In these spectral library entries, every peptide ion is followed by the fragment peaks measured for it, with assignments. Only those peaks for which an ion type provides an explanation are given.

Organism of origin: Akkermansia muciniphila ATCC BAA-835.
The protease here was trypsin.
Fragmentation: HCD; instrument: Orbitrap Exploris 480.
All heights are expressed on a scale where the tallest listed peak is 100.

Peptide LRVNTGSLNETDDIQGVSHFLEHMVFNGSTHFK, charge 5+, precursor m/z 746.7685
1168.566 / 9.7 y10 M+1
1167.563 / 9.4 y10
1101.541 / 20.5 y19++
1093.028 / 23.8 y19-NH3++
1037.512 / 54.9 y18++
1036.522 / 21.6 y9
963.784 / 13.4 y25+++
959.455 / 28.7 y16++
955.536 / 17.3 b9
937.454 / 32.7 y8
926.101 / 20.6 y24+++ M+1
925.768 / 10.6 y24+++
882.754 / 29.4 y23+++
849.079 / 22.1 y22+++
841.491 / 47.7 b8
813.497 / 16.7 a8
810.733 / 11.4 y21+++
790.384 / 14.7 y7
728.406 / 100.0 b7
710.396 / 45.4 b7-H2O
708.348 / 8.0 b13++
676.341 / 11.3 y6
652.815 / 9.7 y11++
641.374 / 27.4 b6
542.791 / 23.3 b10++
483.305 / 12.1 b4
412.244 / 7.9 b8-H2O++
364.707 / 11.3 b7++
355.701 / 14.4 b7-H2O++
332.109 / 15.0 internal TDD
294.181 / 9.3 y2
244.093 / 18.3 internal NE
228.134 / 9.2 internal LN
216.098 / 8.8 internal NT
201.124 / 8.8 internal SL
120.081 / 9.5 Imm-F
110.071 / 22.7 Imm-H
102.055 / 9.1 Imm-E
Estimated probability: 99%

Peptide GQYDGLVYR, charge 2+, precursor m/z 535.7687
885.446 / 100.0 y7
722.383 / 54.2 y6
607.356 / 62.6 y5
550.337 / 8.6 y4
437.250 / 17.9 y3
338.184 / 11.9 y2
321.157 / 6.5 a3
186.087 / 52.6 b2
175.119 / 48.6 y1
169.061 / 31.2 b2-NH3
158.093 / 6.2 a2
136.075 / 16.6 Imm-Y
101.071 / 5.5 Imm-Q
Estimated probability: 99%

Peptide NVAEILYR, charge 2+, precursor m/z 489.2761
764.430 / 100.0 y6
693.393 / 25.7 y5
564.350 / 17.0 y4
451.267 / 9.6 y3
338.185 / 4.3 y2
285.157 / 3.6 b3
214.118 / 19.8 b2
186.124 / 63.5 a2
175.118 / 5.9 y1
102.055 / 18.7 Imm-E
Estimated probability: 99%

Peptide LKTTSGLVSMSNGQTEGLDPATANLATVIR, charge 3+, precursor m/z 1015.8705
1541.835 / 4.2 y15 M+1
1540.842 / 3.5 y15
1412.791 / 14.0 y14 M+1
1411.797 / 12.7 y14
1405.725 / 5.9 b14 M+1
1404.710 / 4.9 b14
1354.784 / 4.1 y13
1276.650 / 2.8 b13
1241.684 / 35.4 y12
1219.629 / 4.2 b12
1126.658 / 100.0 y11
1109.645 / 4.5 y11-NH3
1105.588 / 3.5 b11
1029.611 / 9.6 y10
1018.561 / 7.7 b10
958.569 / 22.2 y9
951.968 / 3.6 b19-NH3++
887.524 / 5.8 b9
857.523 / 20.7 y8
846.918 / 6.2 b17++ M+1
846.417 / 3.7 b17++
837.909 / 4.7 b17-NH3++
809.399 / 2.8 b16-NH3++
800.491 / 23.3 b8
786.486 / 15.1 y7
782.490 / 3.9 b8-H2O
744.878 / 3.2 b15-NH3++
744.377 / 2.8 b15-H2O++
701.426 / 10.0 b7
672.445 / 6.4 y6
621.344 / 4.7 y12++
588.334 / 4.6 b6
563.833 / 35.9 y11++
559.360 / 15.4 y5
554.827 / 9.3 y11-H2O++
531.314 / 2.7 b5
488.321 / 8.6 y4
415.184 / 3.3 internal EGLD
387.270 / 3.9 y3
288.203 / 4.7 y2
288.119 / 4.3 internal TEG
270.145 / 3.9 internal PAT
242.186 / 5.2 b2
231.097 / 4.6 internal TE
175.119 / 7.4 y1
169.097 / 4.7 internal PA
141.102 / 3.7 internal PA-CO
Estimated probability: 99%

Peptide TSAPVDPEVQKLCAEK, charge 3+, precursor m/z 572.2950
1259.611 / 26.0 y11
1144.606 / 73.1 y10
819.442 / 17.6 y7
763.890 / 22.2 y14++
728.378 / 88.7 y13++
691.375 / 15.6 y6
679.854 / 25.2 y12++
630.317 / 55.6 y11++
563.807 / 42.0 y10-H2O++
485.922 / 100.0 y13+++
383.193 / 16.2 internal APVD
347.192 / 49.5 y3
329.182 / 31.3 y3-H2O
312.155 / 75.9 internal PVD
242.113 / 53.5 b3-H2O
189.087 / 27.9 b2
171.076 / 88.9 b2-H2O
161.092 / 27.6 a2
147.113 / 82.4 y1
130.086 / 34.0 y1-NH3
129.102 / 93.6 y1-H2O
Estimated probability: 95%
Alternatives: TSAPVDPEVQKLCEAK [5%]